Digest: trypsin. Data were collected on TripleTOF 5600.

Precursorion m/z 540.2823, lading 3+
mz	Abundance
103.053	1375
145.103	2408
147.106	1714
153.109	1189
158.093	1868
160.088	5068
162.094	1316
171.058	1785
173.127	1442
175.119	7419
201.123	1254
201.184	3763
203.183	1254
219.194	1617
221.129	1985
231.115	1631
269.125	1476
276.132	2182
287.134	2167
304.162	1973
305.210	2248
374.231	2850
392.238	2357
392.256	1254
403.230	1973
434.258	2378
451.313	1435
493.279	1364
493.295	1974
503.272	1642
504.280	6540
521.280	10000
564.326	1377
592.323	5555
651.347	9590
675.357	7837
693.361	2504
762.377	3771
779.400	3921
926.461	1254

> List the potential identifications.
* [+304.2054]-SEATFQFTVER (high, 99%)

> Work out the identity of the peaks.
175.119 y1, 304.162 y2, 403.230 y3, 504.280 y4, 651.347 y5, 779.400 y6, 926.461 y7, 392.238 b1, 521.280 b2, 592.323 b3, 693.361 b4, 158.093 y1-NH3, 287.134 y2-NH3, 762.377 y6-NH3, 503.272 b2-H2O, 675.357 b4-H2O, 493.295 a2, 564.326 a3, 173.127 int. TV-CO, 201.123 int. TV, 276.132 int. FQ, 305.210 tag ion